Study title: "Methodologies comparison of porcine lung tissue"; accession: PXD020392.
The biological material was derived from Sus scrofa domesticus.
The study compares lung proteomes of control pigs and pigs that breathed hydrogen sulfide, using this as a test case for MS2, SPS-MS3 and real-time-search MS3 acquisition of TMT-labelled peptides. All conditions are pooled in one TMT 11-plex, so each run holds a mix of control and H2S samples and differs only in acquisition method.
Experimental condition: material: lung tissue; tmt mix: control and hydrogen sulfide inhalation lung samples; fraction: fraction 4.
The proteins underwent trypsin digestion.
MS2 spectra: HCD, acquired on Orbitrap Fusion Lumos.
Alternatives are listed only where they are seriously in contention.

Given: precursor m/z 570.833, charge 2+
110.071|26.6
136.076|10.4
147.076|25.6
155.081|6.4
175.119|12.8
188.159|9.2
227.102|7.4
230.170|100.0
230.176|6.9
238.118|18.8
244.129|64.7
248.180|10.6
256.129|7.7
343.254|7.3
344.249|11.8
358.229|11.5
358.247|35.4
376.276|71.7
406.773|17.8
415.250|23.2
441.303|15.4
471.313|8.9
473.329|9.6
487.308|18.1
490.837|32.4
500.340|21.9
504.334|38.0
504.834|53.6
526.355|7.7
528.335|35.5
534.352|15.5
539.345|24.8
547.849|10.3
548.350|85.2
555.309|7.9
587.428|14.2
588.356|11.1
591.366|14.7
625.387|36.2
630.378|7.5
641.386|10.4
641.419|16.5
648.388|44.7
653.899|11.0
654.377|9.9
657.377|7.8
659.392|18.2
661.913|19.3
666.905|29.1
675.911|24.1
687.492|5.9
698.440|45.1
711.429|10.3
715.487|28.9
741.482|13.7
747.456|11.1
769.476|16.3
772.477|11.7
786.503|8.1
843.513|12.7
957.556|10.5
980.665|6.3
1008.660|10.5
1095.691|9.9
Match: [+229.1629]-QGILGAQPQ
Confidence: 0.99
Calculated monoisotopic mass: 1139.6502 Da
Share of listed intensity explained: 28%
Bond coverage: 8 of 8
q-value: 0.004
Termini: one end was not made by the enzyme
Order not fixed by the main ion series: none
Fragment annotation:
147.076 y1
227.102 y2-NH3
230.170 cleaved tag
244.129 y2
358.229 b1
415.250 b2
500.340 a3
528.335 b3
641.419 b4
698.440 b5
741.482 a6
769.476 b6